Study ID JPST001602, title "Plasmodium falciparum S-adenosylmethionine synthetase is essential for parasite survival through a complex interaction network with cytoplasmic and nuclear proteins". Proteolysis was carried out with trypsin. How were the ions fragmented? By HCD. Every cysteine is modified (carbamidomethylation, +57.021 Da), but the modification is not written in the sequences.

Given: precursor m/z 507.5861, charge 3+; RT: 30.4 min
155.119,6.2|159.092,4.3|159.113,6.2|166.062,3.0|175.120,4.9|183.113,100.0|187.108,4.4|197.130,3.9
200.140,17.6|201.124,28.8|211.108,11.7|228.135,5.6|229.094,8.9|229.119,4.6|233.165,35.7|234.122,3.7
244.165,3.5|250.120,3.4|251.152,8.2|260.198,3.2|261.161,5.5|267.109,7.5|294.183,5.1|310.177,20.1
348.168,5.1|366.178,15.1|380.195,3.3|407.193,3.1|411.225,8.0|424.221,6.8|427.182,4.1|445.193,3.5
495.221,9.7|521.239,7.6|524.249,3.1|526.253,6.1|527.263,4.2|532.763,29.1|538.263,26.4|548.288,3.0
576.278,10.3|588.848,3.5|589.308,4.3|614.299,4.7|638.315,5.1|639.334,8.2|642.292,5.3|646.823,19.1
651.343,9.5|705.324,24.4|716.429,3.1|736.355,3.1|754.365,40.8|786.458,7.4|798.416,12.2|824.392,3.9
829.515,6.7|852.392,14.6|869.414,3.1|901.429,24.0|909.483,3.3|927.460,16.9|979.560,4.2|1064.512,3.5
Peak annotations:
201.12  a2
211.11  b2-H2O
229.12  b2
310.18  y2
366.18  DLH internal
380.20  LHE internal
407.19  y3-NH3
424.22  y3
495.22  DLHE internal
521.24  y4-NH3
524.25  y8-NH3²⁺
527.26  LHEF internal
532.76  y8²⁺
538.26  y4
576.28  b5-H2O
589.31  y9²⁺
646.82  y10²⁺
651.34  y5
705.32  b6-H2O
798.42  y6
852.39  b7-H2O
927.46  y7
1064.51  y8
Rank 1: EVDLHEFINNYK (0.99)
Elemental formula: C69H101N17O22; Monoisotopic mass: 1519.7307 Da; Matched intensity: 42%; Backbone bonds with an ion: 9 of 11; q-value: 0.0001; Order not fixed by the main ion series: E1-V2, Y11-K12
Probable co-eluting peptide: LFDLDTYK/2 at m/z 507.76, with b2 261.16, y3 411.23, y4 526.25, y5 639.33, y6 754.37, y7 901.43